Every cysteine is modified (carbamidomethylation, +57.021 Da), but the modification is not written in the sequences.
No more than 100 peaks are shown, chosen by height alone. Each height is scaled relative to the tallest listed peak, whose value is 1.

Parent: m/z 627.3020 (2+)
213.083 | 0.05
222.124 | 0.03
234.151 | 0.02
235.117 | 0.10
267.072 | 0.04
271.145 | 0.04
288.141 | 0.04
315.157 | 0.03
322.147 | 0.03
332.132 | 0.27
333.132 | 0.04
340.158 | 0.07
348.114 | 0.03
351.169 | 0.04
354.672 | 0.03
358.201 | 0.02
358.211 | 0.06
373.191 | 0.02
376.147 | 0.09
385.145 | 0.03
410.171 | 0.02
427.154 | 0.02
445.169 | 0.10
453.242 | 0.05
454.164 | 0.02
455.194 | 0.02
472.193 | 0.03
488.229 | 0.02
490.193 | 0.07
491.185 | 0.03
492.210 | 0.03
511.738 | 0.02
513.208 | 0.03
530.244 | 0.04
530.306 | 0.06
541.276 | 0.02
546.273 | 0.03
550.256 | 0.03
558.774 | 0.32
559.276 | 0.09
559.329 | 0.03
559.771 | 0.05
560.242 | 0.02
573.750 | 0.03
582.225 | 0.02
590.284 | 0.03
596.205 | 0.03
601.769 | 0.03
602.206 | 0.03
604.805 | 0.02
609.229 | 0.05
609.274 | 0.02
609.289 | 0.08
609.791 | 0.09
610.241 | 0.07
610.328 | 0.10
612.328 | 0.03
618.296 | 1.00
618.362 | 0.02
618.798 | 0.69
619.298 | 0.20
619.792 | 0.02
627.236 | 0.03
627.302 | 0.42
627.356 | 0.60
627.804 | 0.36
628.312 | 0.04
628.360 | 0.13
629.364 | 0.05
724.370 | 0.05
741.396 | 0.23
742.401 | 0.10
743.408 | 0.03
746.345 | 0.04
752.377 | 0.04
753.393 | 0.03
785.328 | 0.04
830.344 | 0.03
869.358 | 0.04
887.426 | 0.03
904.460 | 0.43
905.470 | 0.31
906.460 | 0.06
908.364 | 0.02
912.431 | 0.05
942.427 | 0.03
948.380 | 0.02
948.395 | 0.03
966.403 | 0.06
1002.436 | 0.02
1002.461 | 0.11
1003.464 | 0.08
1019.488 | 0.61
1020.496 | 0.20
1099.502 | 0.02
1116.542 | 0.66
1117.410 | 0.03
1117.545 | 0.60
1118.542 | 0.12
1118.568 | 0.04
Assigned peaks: {"530.306": "y4+", "741.396": "y6+ +NP", "904.460": "y7+ +Y", "1019.488": "y8+ +D", "1116.542": "y9+ +P", "558.774": "y9++", "235.117": "b2+ +HP", "513.208": "b4+ +DY", "966.403": "b8+", "610.328": "y5-NH3+", "724.370": "y6-NH3+", "887.426": "y7-NH3+", "1002.461": "y8-NH3+", "550.256": "y9-NH3++", "332.132": "b3-H2O+", "948.395": "b8-H2O+", "322.147": "a3+", "618.296": "precursor-H2O++", "627.302": "precursor++", "376.147": "int(PDY)", "453.242": "int(PQNI)", "490.193": "int(PDYN)", "559.276": "y9++ isotope", "618.798": "precursor-H2O++ isotope", "619.298": "precursor-H2O++ 2nd isotope", "627.804": "precursor++ isotope", "628.312": "precursor++ 2nd isotope", "742.401": "y6+ isotope", "743.408": "y6+ 2nd isotope", "905.470": "y7+ isotope", "1003.464": "y8-NH3+ isotope", "1020.496": "y8+ isotope", "1117.545": "y9+ isotope", "1118.542": "y9+ 2nd isotope"}
Rank 1: HPDYNPQNIR
Probability: 0.99
Mods: none; Precursor error: -4.3 ppm; Matched intensity: 72%; Bond coverage: 6 of 9; Protein match: Cathepsin G (Ctsg, P28293); Residues: 97-106

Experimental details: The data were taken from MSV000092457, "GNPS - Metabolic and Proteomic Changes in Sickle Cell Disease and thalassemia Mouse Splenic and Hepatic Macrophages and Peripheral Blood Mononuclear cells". The sample was sourced from Mus musculus. Recorded for this sample: material: spleen macrophages; health: beta-thalassemia; genotype: Hbbth3/+ (heterozygous beta1/beta2 globin deletion). Enzymatic digestion was performed using trypsin. The mass spectrometer was timsTOF Pro 2.